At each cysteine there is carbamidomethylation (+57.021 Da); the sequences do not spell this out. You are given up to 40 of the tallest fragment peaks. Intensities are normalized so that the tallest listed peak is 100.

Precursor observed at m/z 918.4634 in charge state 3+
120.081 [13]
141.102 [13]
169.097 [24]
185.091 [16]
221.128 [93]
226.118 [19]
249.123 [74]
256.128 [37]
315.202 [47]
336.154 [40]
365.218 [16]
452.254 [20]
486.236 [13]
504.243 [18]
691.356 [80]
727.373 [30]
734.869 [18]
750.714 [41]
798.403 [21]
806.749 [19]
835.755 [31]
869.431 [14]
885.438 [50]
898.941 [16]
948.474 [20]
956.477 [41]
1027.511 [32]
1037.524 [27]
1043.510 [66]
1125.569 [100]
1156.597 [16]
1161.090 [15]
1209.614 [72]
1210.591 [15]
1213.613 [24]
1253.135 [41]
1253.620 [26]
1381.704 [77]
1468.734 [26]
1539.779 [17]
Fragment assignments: 315.202 (y3), 727.373 (y7), 798.403 (y8), 885.438 (y9), 956.477 (y10), 1043.510 (y11), 1156.597 (y12), 1213.613 (y13), 1381.704 (y15), 691.356 (y15++), 1468.734 (y16), 734.869 (y16++), 1539.779 (y17), 898.941 (y19++), 948.474 (y20++), 1027.511 (y22++), 1125.569 (y24++), 1161.090 (y25++), 1209.614 (y26++), 806.749 (y26+++), 1253.135 (y27++), 835.755 (y27+++), 249.123 (b2), 336.154 (b3), 504.243 (b5), 486.236 (b5-H2O), 221.128 (a2), 141.102 (int. PA-CO), 169.097 (int. PA), 185.091 (int. SP), 226.118 (int. PAG), 256.128 (int. SPA), 365.218 (int. PAPV), 120.081 (imm F)
Ranked matches:
#1 TFSPAPVSAVQEASPAGLSASASSTHPAK, probability 99%
Formula: C119H189N33O42; Monoisotopic mass: 2752.3668 Da; Matched intensity: 90%; From protein: Rieske domain-containing protein (AXG93_1333s1100, A0A176WP47); Position in protein: 459-487; Measured neutral mass: 2752.368 Da

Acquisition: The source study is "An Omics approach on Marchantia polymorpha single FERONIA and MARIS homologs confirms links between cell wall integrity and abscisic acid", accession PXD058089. The sample analysed here came from Marchantia polymorpha. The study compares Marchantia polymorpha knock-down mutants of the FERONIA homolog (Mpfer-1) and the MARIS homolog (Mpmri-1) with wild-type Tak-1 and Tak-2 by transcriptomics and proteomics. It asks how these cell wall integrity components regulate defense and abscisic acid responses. The sample: run type: fraction series; material: thallus with rhizoids; pooled conditions: Tak-1, Tak-2, Mpfer-1, Mpmri-1; extract: strong cation exchange fractionation; fraction: SCX fraction 7. Cleaved with trypsin. These are HCD spectra acquired on Q Exactive Plus.